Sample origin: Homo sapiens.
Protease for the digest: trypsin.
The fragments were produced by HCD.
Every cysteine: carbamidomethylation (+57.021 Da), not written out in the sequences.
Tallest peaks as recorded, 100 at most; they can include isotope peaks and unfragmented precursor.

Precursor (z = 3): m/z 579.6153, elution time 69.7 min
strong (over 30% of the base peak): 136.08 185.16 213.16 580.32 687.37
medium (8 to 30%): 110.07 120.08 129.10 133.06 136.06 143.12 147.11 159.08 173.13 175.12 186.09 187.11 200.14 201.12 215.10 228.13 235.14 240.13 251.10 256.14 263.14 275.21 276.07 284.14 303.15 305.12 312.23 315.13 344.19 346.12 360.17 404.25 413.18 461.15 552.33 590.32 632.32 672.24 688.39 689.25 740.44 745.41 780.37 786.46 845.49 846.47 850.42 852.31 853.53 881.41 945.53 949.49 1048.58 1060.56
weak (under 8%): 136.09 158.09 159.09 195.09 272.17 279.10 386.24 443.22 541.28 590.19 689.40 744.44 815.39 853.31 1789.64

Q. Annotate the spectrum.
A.
147.11	y1
275.21	y2
404.25	y3
590.32	y4
687.37	y5
344.19	y5 2+
786.46	y6
1048.58	y8
276.07	b2
461.15	b4
590.19	b5
689.25	b6
852.31	b7
129.10	y1-H2O
386.24	y3-H2O
672.24	b6-NH3
315.13	int. NAE
413.18	int. PWE
541.28	int. PWEK
136.08	imm. Y
159.09	imm. W
853.31	b7 M+1

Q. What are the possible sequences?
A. DCNAEVYVVPWEKK (99%)

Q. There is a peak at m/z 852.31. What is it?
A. The peak at m/z 852.31 is b7: the first 7 residues (DCNAEVY), charge 1+.